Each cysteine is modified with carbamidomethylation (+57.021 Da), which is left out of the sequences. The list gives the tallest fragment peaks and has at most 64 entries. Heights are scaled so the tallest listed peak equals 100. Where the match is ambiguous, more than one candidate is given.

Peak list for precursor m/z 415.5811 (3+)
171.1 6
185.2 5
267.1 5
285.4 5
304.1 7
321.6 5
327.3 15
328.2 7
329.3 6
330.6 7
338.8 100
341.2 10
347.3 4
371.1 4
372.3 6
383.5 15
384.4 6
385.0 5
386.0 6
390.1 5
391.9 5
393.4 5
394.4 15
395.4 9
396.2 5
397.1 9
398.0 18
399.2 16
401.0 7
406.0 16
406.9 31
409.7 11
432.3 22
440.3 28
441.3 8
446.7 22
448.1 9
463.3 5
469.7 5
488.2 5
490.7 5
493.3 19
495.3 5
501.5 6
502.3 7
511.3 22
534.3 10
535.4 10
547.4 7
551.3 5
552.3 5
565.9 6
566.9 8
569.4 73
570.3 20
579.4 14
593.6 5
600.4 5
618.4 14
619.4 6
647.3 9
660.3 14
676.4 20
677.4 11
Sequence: RIGIEPFKER
Match probability: 0.98
Mods: none
Calculated monoisotopic mass: 1243.7037 Da
Cleavages seen: 6 of 9
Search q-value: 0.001
Precursor neutral mass: 1243.721 Da
Peak labels:
y2 304.1
y3 432.3
y4 579.4
y5 676.4
y5²⁺ 338.8
b3 327.3
b4 440.3
b5 569.4
y6-H2O²⁺ 394.4
b5-H2O 551.3
prec-H2O³⁺ 409.7
b4 13C 441.3
b5 13C 570.3
y5 13C 677.4

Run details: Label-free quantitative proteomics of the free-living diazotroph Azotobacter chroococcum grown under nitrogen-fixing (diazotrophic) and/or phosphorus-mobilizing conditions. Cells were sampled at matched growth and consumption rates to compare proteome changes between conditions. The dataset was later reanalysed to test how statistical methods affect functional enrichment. Sample details: organism: Azotobacter chroococcum; strain: NCIMB 8003; material: cells. The digesting enzyme was trypsin. Precursors were fragmented using CID; instrument: Orbitrap Fusion. Low-resolution MS/MS; allow 0.5 m/z on fragment masses.